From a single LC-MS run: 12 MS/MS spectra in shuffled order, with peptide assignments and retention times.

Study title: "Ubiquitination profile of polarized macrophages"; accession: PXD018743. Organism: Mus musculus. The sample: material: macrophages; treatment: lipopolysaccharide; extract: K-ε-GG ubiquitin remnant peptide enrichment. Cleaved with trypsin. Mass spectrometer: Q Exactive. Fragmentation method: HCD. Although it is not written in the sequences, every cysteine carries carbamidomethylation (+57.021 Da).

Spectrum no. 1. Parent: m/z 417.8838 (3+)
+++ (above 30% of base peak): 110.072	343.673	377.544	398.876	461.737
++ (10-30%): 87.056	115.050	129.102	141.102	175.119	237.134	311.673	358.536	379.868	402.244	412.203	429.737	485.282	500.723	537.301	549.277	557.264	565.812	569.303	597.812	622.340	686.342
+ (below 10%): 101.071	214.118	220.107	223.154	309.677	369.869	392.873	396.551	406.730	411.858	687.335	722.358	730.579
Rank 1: SK(gg)VHHM(ox)LNR - high, 99%
Fragment annotation: 110.072 = immonium H; 461.737 = y7^2; 343.673 = y5^2; 429.737 = y7-64^2; 412.203 = y6^2; 87.056 = immonium N; 311.673 = y5-64^2; 686.342 = y5; 402.244 = y3; 622.340 = y5-64; 175.119 = y1; 549.277 = y4; 485.282 = y4-64; 396.551 = parent-64^3
RT (min): 15.2

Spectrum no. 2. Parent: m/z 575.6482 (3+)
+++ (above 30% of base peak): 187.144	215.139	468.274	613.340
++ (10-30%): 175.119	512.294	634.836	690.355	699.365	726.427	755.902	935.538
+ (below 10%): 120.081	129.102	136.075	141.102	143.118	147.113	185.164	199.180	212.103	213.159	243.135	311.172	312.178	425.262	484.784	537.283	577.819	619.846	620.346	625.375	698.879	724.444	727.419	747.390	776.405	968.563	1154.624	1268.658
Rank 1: TLIENGEK(gg)ITSLHR - high, 99%
Fragment annotation: 187.144 = a2; 215.139 = b2; 613.340 = y5; 512.294 = y4; 755.902 = y12^2; 726.427 = y6; 175.119 = y1; 634.836 = y10^2; 690.355 = y11-18^2; 699.365 = y11^2; 577.819 = y9^2; 312.178 = y2; 747.390 = y12-17^2; 243.135 = IE internal; 968.563 = y7; 1154.624 = y9; 425.262 = y3; 1268.658 = y10; 484.784 = y7^2
RT (min): 44.5

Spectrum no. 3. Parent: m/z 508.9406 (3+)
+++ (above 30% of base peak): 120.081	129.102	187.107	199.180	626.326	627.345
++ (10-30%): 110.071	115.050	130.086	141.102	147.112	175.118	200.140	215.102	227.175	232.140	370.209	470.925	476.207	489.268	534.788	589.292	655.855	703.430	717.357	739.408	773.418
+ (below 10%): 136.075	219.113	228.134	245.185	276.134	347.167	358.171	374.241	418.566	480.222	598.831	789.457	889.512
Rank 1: DVK(gg)DTILHDNLK - high, 99%
Fragment annotation: 187.107 = a2; 129.102 = y1-18; 199.180 = IL-28 internal; 626.326 = y5; 739.408 = y6; 655.855 = y10^2; 147.112 = y1; 489.268 = y4; 110.071 = immonium H; 130.086 = y1-17; 534.788 = y9^2; 370.209 = y6^2; 215.102 = b2; 200.140 = NL-28 internal; 227.175 = IL internal; 228.134 = NL internal; 358.171 = K(gg)D internal; 374.241 = y3; 480.222 = LHDN internal
RT (min): 47.4

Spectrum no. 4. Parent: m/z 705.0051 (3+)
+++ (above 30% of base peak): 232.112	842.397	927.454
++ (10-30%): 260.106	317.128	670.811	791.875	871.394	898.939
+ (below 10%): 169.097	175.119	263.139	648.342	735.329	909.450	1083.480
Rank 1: CVGITIETRPDYCMK(gg)R - high, 99%
Fragment annotation: 927.454 = y14^2; 232.112 = a2; 842.397 = y12^2; 317.128 = b3; 260.106 = b2; 791.875 = y11^2; 670.811 = y9^2; 898.939 = y13^2; 871.394 = y5; 735.329 = y10^2; 1083.480 = y7; 175.119 = y1
RT (min): 46.3

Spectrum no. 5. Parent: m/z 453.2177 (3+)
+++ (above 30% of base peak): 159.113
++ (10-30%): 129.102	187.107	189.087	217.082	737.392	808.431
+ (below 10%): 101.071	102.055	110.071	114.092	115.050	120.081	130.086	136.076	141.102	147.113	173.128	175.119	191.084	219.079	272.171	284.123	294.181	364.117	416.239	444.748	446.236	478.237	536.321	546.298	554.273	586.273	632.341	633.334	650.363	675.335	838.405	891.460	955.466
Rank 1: SVSEM(ox)ASNK(gg)FK - high, 99%
Fragment annotation: 159.113 = a2; 129.102 = y1-18; 187.107 = b2; 737.392 = y5; 808.431 = y6; 189.087 = SE-28 internal; 217.082 = SE internal; 650.363 = y4; 147.113 = y1; 364.117 = SEM(ox) internal; 294.181 = y2; 955.466 = y7; 554.273 = y9-64^2; 130.086 = y1-17; 446.236 = y7-64^2; 478.237 = y7^2; 120.081 = immonium F; 102.055 = immonium E; 536.321 = y3; 219.079 = M(ox)A internal; 586.273 = y9^2; 633.334 = y4-17; 191.084 = M(ox)A-28 internal
RT (min): 28.8

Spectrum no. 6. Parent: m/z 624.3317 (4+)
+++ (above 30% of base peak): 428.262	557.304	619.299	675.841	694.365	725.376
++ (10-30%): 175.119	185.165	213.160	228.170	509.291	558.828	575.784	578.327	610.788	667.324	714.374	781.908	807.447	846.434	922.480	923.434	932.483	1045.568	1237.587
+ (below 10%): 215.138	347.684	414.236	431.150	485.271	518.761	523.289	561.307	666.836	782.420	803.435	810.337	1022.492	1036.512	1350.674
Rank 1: VKADFK(gg)ELVLSNNDLHEPGVR - high, 99%
Fragment annotation: 675.841 = y12^2; 428.262 = y4; 619.299 = y11^2; 694.365 = y6; 725.376 = y13^2; 557.304 = y5; 807.447 = y7; 667.324 = y12-17^2; 932.483 = b7; 575.784 = y10^2; 185.165 = LV-28 internal; 1045.568 = b8; 610.788 = y11-17^2; 1237.587 = y11; 228.170 = b2; 175.119 = y1; 922.480 = y8; 846.434 = y15^2; 213.160 = LV internal; 414.236 = b4; 347.684 = y6^2; 1036.512 = y9; 523.289 = b8^2; 485.271 = K(gg)EL internal; 518.761 = y9^2; 666.836 = y12-18^2; 431.150 = SNND internal; 803.435 = b6; 561.307 = b5; 1350.674 = y12
RT (min): 55.5

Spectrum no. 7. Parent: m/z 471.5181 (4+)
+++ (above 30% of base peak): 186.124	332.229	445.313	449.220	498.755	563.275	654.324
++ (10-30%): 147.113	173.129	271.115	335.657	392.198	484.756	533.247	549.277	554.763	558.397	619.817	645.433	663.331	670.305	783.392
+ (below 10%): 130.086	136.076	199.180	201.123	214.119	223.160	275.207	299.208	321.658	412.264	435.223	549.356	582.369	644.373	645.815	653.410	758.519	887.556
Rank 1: RDFNHINVELSLLGKK - high, 99%
Fragment annotation: 563.275 = b9^2; 449.220 = b7^2; 445.313 = y4; 498.755 = b8^2; 332.229 = y3; 654.324 = b11-18^2; 186.124 = GK internal; 619.817 = b10^2; 645.433 = y6; 335.657 = b5^2; 670.305 = b5; 558.397 = y5; 147.113 = y1; 663.331 = b11^2; 392.198 = b6^2; 783.392 = b6; 533.247 = b4; 173.129 = LS-28 internal; 554.763 = b9-17^2; 223.160 = y4^2; 201.123 = LS internal; 758.519 = y7; 130.086 = y1-17; 275.207 = y2; 214.119 = NV internal; 299.208 = LGK internal; 887.556 = y8
RT (min): 55.8

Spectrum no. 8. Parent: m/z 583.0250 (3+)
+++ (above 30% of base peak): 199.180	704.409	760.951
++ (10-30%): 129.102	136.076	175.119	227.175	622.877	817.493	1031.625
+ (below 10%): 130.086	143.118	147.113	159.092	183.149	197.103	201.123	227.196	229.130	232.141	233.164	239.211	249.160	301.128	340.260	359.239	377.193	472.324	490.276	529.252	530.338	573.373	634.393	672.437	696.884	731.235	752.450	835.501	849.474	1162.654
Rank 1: LLIYGRPVYVTLIAR - high, 99%
Fragment annotation: 760.951 = y13^2; 704.409 = y12^2; 199.180 = a2; 227.175 = b2; 817.493 = y14^2; 622.877 = y11^2; 1031.625 = y9; 136.076 = immonium Y; 175.119 = y1; 573.373 = y5; 490.276 = IYGR internal; 472.324 = y4; 377.193 = YGR internal; 359.239 = y3; 672.437 = y6; 835.501 = y7; 201.123 = VT internal; 340.260 = b3; 229.130 = y2-17
RT (min): 70.8

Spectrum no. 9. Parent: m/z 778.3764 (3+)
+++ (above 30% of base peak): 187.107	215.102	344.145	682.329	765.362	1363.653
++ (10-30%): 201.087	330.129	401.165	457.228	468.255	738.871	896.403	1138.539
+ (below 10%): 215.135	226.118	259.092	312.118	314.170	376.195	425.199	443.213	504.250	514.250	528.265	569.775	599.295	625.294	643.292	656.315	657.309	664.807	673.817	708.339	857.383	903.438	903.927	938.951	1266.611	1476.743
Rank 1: DVELAEEALPQK(gg)MGGFQNSR - high, 99%
Fragment annotation: 682.329 = y11^2; 1363.653 = y11; 187.107 = a2; 344.145 = b3; 215.102 = b2; 765.362 = y7; 896.403 = y8; 330.129 = AEE internal; 738.871 = y12^2; 468.255 = PQK(gg) internal; 1138.539 = y9; 457.228 = b4; 401.165 = AEEA internal; 201.087 = AE internal; 599.295 = PQK(gg)M internal; 708.339 = y6; 226.118 = PQ internal; 625.294 = y10-17^2; 528.265 = b5; 673.817 = y11-17^2; 314.170 = ELA internal; 857.383 = b8; 1476.743 = y12; 569.775 = y9^2; 443.213 = ELAE internal; 312.118 = AEE-18 internal; 376.195 = y3; 903.438 = y15^2; 504.250 = y4; 938.951 = y16^2; 656.315 = PQK(gg)MG internal; 657.309 = b6; 259.092 = EE internal
RT (min): 60.3

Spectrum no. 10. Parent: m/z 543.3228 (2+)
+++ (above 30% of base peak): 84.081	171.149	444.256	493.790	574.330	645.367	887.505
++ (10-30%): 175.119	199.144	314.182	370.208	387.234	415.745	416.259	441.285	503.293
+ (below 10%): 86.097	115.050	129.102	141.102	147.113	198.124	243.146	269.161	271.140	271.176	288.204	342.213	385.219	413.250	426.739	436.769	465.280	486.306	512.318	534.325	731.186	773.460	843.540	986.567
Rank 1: VVK(gg)AASGALR - high, 99%
Fragment annotation: 645.367 = y7; 444.256 = y8^2; 887.505 = y8; 171.149 = a2; 574.330 = y6; 493.790 = y9^2; 199.144 = b2; 503.293 = y5; 441.285 = b3; 314.182 = y7-18^2; 416.259 = y4; 175.119 = y1; 243.146 = y5-18^2; 385.219 = K(gg)AA internal; 342.213 = y3-17; 288.204 = y2; 986.567 = y9; 512.318 = b4; 413.250 = VK(gg)A internal; 86.097 = immonium L/I; 271.176 = y2-17
RT (min): 24.0

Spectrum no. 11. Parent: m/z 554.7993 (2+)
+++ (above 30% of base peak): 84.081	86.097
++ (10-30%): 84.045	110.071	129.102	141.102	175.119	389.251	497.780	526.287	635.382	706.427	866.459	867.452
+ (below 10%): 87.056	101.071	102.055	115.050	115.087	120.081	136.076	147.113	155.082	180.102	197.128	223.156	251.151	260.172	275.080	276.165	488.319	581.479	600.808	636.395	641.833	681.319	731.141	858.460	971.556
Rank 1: K(gg)CAFVLTR - high, 99%
Fragment annotation: 86.097 = immonium L/I; 706.427 = y6; 866.459 = y7; 175.119 = y1; 635.382 = y5; 389.251 = y3; 120.081 = immonium F; 488.319 = y4; 276.165 = y2
RT (min): 39.2

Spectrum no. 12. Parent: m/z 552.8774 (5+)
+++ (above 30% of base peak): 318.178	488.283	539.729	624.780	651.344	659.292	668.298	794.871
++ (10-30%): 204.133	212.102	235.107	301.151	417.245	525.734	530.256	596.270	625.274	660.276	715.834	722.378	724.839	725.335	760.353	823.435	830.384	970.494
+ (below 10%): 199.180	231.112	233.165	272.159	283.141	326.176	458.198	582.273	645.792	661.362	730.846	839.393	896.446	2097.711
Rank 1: M(ox)THHHPTGYLGSLASALFTAYAVNGK - high, 99%
Fragment annotation: 659.292 = b12-18^2; 488.283 = y5; 651.344 = y6; 668.298 = b12^2; 539.729 = b9^2; 624.780 = b11^2; 794.871 = b15-18^2; 318.178 = y3; 722.378 = y7; 417.245 = y4; 715.834 = b13-18^2; 823.435 = y8; 830.384 = b16-18^2; 596.270 = b10^2; 970.494 = y9; 301.151 = y3-17; 760.353 = b14^2; 235.107 = AY internal; 725.335 = b13^2 M+1; 204.133 = y2; 724.839 = b13^2; 326.176 = y6^2; 458.198 = b8^2; 272.159 = SLA internal; 839.393 = b16^2
RT (min): 77.0